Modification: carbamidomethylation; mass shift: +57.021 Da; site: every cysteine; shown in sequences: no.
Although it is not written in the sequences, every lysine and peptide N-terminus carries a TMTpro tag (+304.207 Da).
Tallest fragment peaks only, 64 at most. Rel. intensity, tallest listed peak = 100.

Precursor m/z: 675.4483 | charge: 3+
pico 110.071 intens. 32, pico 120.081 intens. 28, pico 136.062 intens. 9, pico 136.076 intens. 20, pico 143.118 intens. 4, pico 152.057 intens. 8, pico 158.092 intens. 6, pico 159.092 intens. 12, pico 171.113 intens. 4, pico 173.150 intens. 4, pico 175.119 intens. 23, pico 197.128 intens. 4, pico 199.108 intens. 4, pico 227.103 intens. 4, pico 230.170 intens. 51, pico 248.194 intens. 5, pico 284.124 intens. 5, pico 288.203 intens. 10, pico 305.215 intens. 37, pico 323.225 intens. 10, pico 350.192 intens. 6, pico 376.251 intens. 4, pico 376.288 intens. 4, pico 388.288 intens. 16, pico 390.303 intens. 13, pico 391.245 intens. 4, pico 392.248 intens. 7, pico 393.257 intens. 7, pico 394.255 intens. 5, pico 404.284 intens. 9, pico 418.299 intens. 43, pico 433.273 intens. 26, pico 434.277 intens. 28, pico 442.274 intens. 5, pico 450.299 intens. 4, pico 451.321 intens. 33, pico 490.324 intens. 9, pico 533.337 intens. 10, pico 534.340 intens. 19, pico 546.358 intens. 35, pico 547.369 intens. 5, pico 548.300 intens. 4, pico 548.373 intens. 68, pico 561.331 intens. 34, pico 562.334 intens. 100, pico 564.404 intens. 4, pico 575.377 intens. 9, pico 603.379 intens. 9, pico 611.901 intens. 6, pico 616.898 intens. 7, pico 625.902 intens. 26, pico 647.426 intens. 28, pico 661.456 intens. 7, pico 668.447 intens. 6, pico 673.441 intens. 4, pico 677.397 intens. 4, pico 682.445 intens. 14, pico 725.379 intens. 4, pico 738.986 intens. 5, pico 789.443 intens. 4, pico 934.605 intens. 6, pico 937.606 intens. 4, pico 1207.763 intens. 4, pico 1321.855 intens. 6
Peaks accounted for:
451.32 → y1
548.37 → y2
661.46 → y3
392.25 → y8 3+
418.30 → b1
490.32 → b3 2+
575.38 → b5 2+
625.90 → b6 2+
682.45 → b7 2+
738.99 → b8 2+
616.90 → b6-H2O 2+
673.44 → b7-H2O 2+
390.30 → a1
305.22 → tag ion
Assignment: IKELGTLIPK (confidence 99%)
Mods: only the fixed ones | Explained intensity: 30% | Cleavages seen: 8 of 9 | Measured neutral mass: 2023.323 Da

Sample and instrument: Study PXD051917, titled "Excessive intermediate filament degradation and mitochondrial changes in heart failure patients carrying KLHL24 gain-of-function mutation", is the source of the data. Sample species: Homo sapiens. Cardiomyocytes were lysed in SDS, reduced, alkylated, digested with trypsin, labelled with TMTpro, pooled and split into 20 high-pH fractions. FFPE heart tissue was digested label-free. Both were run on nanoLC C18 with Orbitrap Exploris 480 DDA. The proteins were cleaved with trypsin. These are HCD spectra acquired on Orbitrap Exploris 480.